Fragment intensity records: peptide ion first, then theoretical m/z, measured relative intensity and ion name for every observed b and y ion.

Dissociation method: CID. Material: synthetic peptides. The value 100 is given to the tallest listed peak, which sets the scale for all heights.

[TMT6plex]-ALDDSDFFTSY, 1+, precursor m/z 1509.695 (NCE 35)
(529.318, 28) = b3
(644.345, 51) = b4
(731.377, 7) = b5
(846.404, 100) = b6
(993.473, 54) = b7
(1140.541, 72) = b8
(1209.495, 1) = y10
(1241.589, 32) = b9
(1328.621, 29) = b10

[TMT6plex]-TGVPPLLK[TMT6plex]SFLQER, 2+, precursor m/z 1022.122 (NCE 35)
(331.218, 4) = b1
(388.239, 17) = b2
(432.220, 1) = y3
(487.308, 40) = b3
(584.361, 1) = b4
(632.923, 1) = b8++
(681.919, 1) = y9++
(692.373, 2) = y5
(730.445, 3) = y10++
(749.974, 2) = b10++
(779.405, 88) = y6
(794.497, 3) = b6
(806.516, 2) = b11++
(828.506, 2) = y12++
(857.017, 6) = y13++
(870.545, 3) = b12++
(907.581, 3) = b7
(935.066, 5) = b13++
(1136.662, 5) = y7
(1249.747, 5) = y8
(1264.839, 5) = b8
(1351.871, 1) = b9
(1362.831, 2) = y9
(1459.883, 7) = y10
(1498.940, 1) = b10
(1556.936, 100) = y11
(1612.024, 1) = b11
(1656.005, 1) = y12
(1713.026, 5) = y13
(1740.082, 1) = b12
(1869.125, 7) = b13

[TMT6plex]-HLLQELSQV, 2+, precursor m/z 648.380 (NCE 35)
(246.145, 8) = y2
(333.177, 15) = y3
(361.232, 5) = b4++
(367.229, 3) = b1
(425.753, 57) = b5++
(446.261, 5) = y4
(480.313, 8) = b2
(482.295, 85) = b6++
(525.811, 45) = b7++
(575.304, 15) = y5
(589.840, 100) = b8++
(593.397, 22) = b3
(703.362, 8) = y6
(721.456, 23) = b4
(816.446, 3) = y7
(850.498, 28) = b5
(929.530, 2) = y8
(963.582, 73) = b6
(1050.615, 42) = b7

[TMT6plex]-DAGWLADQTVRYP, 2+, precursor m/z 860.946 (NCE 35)
(279.134, 1) = y2
(345.197, 13) = b1
(416.234, 7) = b2
(435.235, 4) = y3
(473.256, 9) = b3
(534.303, 4) = y4
(635.351, 6) = y5
(659.335, 25) = b4
(721.883, 77) = b11++
(763.410, 82) = y6
(772.419, 25) = b5
(803.415, 50) = b12++
(843.456, 20) = b6
(878.437, 7) = y7
(949.474, 16) = y8
(958.483, 100) = b7
(1062.558, 15) = y9
(1086.542, 6) = b8
(1187.589, 3) = b9
(1248.637, 5) = y10
(1286.658, 4) = b10
(1305.659, 9) = y11
(1376.696, 16) = y12

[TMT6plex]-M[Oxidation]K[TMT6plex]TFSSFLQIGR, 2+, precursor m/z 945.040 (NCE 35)
(345.224, 15) = y3
(377.206, 39) = b1
(410.737, 2) = y7++
(473.283, 28) = y4
(527.788, 6) = y9++
(578.311, 4) = y10++
(578.825, 2) = b6++
(586.367, 20) = y5
(652.360, 11) = b7++
(708.902, 9) = b8++
(733.436, 24) = y6
(734.464, 24) = b2
(756.940, 65) = y11++
(772.931, 100) = b9++
(820.468, 35) = y7
(829.473, 74) = b10++
(835.511, 69) = b3
(857.984, 33) = b11++
(907.500, 31) = y8
(982.580, 13) = b4
(1054.568, 57) = y9
(1069.612, 9) = b5
(1155.616, 39) = y10
(1156.644, 20) = b6
(1303.712, 19) = b7
(1416.796, 22) = b8
(1512.874, 35) = y11
(1544.855, 31) = b9
(1657.939, 19) = b10
(1714.960, 30) = b11

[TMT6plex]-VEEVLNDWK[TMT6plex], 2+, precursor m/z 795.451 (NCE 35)
(329.239, 7) = b1
(376.276, 10) = y1
(458.281, 11) = b2
(562.355, 100) = y2
(587.324, 25) = b3
(677.382, 7) = y3
(686.392, 25) = b4
(799.476, 4) = b5
(904.509, 15) = y5
(913.519, 6) = b6
(1003.577, 10) = y6
(1028.546, 87) = b7
(1132.620, 9) = y7
(1214.625, 6) = b8
(1261.663, 12) = y8

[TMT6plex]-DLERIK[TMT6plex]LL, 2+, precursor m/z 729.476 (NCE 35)
(345.197, 6) = b1
(436.318, 10) = y5++
(458.281, 3) = b2
(500.839, 7) = y6++
(557.381, 100) = y7++
(587.324, 10) = b3
(602.444, 7) = y3
(607.387, 23) = b6++
(663.929, 20) = b7++
(743.425, 4) = b4
(856.509, 2) = b5
(871.629, 10) = y5
(1000.672, 2) = y6
(1113.756, 7) = y7

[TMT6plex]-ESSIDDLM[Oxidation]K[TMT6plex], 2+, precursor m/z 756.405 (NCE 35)
(359.213, 18) = b1
(376.276, 35) = y1
(446.245, 6) = b2
(523.311, 6) = y2
(533.277, 12) = b3
(636.395, 65) = y3
(646.361, 24) = b4
(761.388, 41) = b5
(866.449, 12) = y5
(876.415, 100) = b6
(989.499, 12) = b7
(1066.565, 12) = y7
(1136.534, 12) = b8
(1153.597, 12) = y8

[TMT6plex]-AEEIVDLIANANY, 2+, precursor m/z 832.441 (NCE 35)
(296.124, 6) = y2
(301.207, 2) = b1
(367.161, 2) = y3
(481.204, 4) = y4
(552.241, 23) = y5
(559.292, 4) = b3
(665.325, 11) = y6
(672.377, 9) = b4
(771.445, 21) = b5
(778.409, 6) = y7
(886.472, 30) = b6
(893.436, 6) = y8
(992.505, 2) = y9
(999.556, 51) = b7
(1105.589, 6) = y10
(1112.640, 100) = b8
(1183.677, 28) = b9
(1297.720, 9) = b10
(1368.757, 11) = b11

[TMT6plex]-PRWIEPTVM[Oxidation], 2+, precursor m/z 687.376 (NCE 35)
(265.122, 10) = y2
(366.169, 2) = y3
(391.747, 3) = b4++
(456.269, 34) = b5++
(463.222, 44) = y4
(483.324, 5) = b2
(504.795, 12) = b6++
(524.268, 3) = y8++
(555.319, 57) = b7++
(592.265, 8) = y5
(604.853, 79) = b8++
(669.403, 13) = b3
(782.487, 22) = b4
(891.428, 1) = y7
(911.530, 100) = b5
(1008.583, 1) = b6
(1047.529, 1) = y8
(1109.630, 19) = b7
(1208.699, 26) = b8